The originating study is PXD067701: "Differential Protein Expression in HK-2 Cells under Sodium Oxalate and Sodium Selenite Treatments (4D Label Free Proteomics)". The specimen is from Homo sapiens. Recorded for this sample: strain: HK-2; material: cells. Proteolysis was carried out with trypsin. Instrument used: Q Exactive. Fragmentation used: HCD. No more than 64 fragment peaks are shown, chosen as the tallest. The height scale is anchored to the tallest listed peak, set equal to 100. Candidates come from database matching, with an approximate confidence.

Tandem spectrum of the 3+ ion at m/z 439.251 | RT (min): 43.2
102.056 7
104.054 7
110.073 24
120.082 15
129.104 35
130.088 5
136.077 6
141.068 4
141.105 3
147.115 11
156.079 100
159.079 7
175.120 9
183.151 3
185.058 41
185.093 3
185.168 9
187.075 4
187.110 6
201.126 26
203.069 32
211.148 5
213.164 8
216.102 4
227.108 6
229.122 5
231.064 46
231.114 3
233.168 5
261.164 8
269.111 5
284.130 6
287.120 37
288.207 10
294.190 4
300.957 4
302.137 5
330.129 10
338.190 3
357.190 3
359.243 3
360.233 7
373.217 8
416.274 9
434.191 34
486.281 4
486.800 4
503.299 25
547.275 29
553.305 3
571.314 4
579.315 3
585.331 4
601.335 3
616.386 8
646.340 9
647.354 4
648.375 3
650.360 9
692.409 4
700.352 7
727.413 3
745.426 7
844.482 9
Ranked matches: {"DDLKVELSQLR": "confident, 99%"}
Elemental formula: C56H98N16O20
Calculated mass: 1314.7143 Da
Intensity explained: 24%
Backbone bonds with an ion: 7 of 10
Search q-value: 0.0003
Observed mass: 1314.731 Da
Peptide ends: one end was not made by the enzyme
Order taken from the database: K4-V5, S8-Q9
Peak annotations:
mz,ion
175.120,y1
288.207,y2
503.299,y4
616.386,y5
745.426,y6
373.217,y6^2
486.800,y8^2
231.064,b2
571.314,b5
700.352,b6
727.413,y6-18
553.305,b5-18
203.069,a2
102.056,immonium E